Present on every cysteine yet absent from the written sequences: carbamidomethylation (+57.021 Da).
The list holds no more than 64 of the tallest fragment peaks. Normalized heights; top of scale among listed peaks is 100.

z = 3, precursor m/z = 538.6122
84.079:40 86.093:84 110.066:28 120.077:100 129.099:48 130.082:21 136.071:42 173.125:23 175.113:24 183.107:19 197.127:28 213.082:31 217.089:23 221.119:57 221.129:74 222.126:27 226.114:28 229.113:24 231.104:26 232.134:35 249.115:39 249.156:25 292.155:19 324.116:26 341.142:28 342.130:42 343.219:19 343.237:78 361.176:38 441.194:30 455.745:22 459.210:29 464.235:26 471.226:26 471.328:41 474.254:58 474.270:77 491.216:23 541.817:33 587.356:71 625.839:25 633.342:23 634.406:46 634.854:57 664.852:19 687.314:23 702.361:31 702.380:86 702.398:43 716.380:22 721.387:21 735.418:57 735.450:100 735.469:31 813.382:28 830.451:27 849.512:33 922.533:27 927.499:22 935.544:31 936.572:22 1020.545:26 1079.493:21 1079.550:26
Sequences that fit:
* ETEVIDPQDLLEGR [99%]
PTMs: none; Calculated mass: 1612.7944 Da; Organism: Homo sapiens; Measured neutral mass: 1612.815 Da; Residues whose order the peaks leave open: E1-T2, E3-V4, I5-D6
Peaks accounted for: 175.113 (y1), 232.134 (y2), 361.176 (y3), 474.270 (y4), 587.356 (y5), 702.380 (y6), 830.451 (y7), 927.499 (y8), 464.235 (y8^2), 231.104 (b2), 459.210 (b4), 687.314 (b6), 813.382 (y7-NH3), 455.745 (y8-NH3^2), 213.082 (b2-H2O), 342.130 (b3-H2O), 441.194 (b4-H2O), 341.142 (internal DPQ)

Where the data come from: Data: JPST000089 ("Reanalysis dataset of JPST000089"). The sample originates from Homo sapiens. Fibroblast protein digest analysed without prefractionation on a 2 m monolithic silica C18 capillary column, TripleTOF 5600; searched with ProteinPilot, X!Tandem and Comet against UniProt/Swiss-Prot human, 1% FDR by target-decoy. The digesting enzyme was trypsin. These spectra were measured on TripleTOF 5600.